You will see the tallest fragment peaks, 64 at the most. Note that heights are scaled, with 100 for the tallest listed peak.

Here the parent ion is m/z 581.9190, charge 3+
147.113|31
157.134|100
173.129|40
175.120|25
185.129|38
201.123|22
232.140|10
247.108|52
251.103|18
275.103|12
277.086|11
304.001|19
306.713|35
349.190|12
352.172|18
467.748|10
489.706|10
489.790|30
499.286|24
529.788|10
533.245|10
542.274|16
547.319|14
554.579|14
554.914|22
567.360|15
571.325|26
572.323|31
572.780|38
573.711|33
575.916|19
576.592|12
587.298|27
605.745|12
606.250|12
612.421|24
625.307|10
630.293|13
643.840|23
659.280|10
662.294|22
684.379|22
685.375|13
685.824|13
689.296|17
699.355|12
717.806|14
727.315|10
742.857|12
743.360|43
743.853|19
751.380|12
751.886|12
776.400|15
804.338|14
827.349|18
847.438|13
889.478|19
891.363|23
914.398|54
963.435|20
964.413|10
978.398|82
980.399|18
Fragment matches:
y1	147.11
y3	349.19
y10++	605.75
y11++	662.29
y2-NH3	201.12
y11-CH4SO++	630.29
y12-H2O++	717.81
b2-NH3	275.10
p-H2O+++	575.92
y10++ 13C	606.25
Candidate peptides:
1. QYELM(ox)VHTDM(ox)DMAK	fairly high
Monoisotopic mass: 1742.7314 Da | Intensity explained: 12% | Cleavages seen: 4 of 13 | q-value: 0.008 | Source protein: NADPH--cytochrome P450 reductase (POR, Q3SYT8) | Location: 244-257 | Protein's organism: Bos taurus | Measured neutral mass: 1742.735 Da
Further peaks fit a co-eluting peptide: AISSDM(ox)YFGR (2+), giving y1 175.12, b2 185.13, y2 232.14, y4 542.27, y6 804.34, y7 891.36, y8 978.40

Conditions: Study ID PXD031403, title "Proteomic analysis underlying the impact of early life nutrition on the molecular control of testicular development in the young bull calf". The sample material stems from Bos taurus. Conditions of this sample: material: testes parenchyma. Proteolytic enzyme: trypsin. Mass spectrometer Q Exactive, fragmentation HCD.